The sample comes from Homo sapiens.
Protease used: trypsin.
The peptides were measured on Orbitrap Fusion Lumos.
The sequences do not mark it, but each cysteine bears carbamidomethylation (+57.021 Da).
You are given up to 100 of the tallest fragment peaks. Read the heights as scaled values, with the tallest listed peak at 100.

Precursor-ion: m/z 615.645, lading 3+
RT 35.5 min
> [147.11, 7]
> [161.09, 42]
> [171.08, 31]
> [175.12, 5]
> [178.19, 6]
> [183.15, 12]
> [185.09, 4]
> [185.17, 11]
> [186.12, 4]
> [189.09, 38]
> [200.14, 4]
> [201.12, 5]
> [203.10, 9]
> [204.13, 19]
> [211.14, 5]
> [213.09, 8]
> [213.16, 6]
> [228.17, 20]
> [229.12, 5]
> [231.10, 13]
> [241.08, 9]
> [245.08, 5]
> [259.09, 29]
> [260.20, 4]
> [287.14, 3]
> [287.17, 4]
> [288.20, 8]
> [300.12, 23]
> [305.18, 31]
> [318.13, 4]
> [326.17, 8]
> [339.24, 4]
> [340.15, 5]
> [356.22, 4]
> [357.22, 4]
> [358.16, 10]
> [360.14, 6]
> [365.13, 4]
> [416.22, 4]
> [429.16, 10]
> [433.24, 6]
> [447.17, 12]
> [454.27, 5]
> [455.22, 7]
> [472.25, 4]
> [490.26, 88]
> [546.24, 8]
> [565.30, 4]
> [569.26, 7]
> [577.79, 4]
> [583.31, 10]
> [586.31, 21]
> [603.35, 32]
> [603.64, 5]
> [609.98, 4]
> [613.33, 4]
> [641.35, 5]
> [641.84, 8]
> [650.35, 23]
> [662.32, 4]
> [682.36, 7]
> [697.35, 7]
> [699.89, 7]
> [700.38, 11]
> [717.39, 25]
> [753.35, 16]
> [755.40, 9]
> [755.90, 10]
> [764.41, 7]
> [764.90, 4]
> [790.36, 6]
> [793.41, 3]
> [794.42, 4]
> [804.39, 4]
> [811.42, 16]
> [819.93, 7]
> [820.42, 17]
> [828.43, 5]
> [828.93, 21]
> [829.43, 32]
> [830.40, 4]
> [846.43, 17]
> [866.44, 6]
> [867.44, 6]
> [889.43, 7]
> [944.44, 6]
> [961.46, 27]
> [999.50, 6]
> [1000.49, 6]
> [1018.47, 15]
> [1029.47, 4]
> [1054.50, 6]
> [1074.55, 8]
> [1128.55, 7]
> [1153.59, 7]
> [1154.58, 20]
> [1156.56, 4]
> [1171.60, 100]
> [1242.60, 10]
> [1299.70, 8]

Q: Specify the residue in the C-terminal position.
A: Lysine [K].

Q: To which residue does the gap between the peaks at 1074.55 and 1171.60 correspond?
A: Delta = 97.05; match: proline (P) (residue mass 97.05).

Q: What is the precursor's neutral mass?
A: First m/z − 1.00728, then × 3: 1843.913 Da.

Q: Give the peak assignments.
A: 1171.60 (y11), 490.26 (y5), 161.09 (a2), 189.09 (b2), 829.43 (y15^2+i), 603.35 (y6), 171.08 (b2-H2O), 305.18 (y3), 259.09 (internal EE), 961.46 (y9), 717.39 (y7), 300.12 (b3-H2O), 650.35 (y12^2), 828.93 (y15^2), 586.31 (y11^2), 228.17 (internal VK), 1154.58 (y11-NH3), 204.13 (y2), 846.43 (y8), 820.42 (y15-NH3^2), 231.10 (internal TE), 183.15 (internal PI-CO), 447.17 (b4), 755.90 (y14-NH3^2), 358.16 (internal EEV), 1242.60 (b11), 429.16 (b4-H2O), 755.40 (y14-H2O^2), 203.10 (internal TE-CO), 241.08 (internal EE-H2O), 641.84 (y12-NH3^2), 213.09 (internal TE-H2O), 546.24 (b5), 1074.55 (y10), 1299.70 (y12), 326.17 (internal PID), 1153.59 (y11-H2O), 147.11 (y1), 455.22 (internal PIDE), 699.89 (y13^2), 819.93 (y15-H2O^2), 764.41 (y14^2), 569.26 (internal PIDEN), 1128.55 (b10), 867.44 (b8-NH3), 433.24 (y4), 999.50 (b9), 360.14 (internal TEE), 944.44 (y9-NH3), 641.35 (y12-H2O^2), 211.14 (internal PI), 340.15 (internal EEV-H2O), 245.08 (internal DE), 201.12 (internal EV-CO), 454.27 (internal EVKP), 828.43 (y8-H2O), 229.12 (internal EV), 577.79 (y11-NH3^2), 416.22 (y4-NH3), 339.24 (internal KPI), 472.25 (y5-H2O), 609.98 (prec-NH3^3), 186.12 (y2-H2O), 287.17 (y3-H2O), 318.13 (b3), 357.22 (internal EVK), 287.14 (internal GQT)

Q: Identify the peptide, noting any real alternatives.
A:
1) STEEVKPIDENLGQTGK (prob. 0.99)

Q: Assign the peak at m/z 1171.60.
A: For m/z 1171.60, the assignment is y11: the last 11 residues (PIDENLGQTGK), charge 1+.

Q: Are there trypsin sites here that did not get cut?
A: None were missed.

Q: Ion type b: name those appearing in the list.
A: b2, b3, b4, b5, b9, b10 and b11.

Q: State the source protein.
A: Acyl-CoA-binding domain-containing protein 5 (ACBD5, Q5T8D3), residues 262 to 278.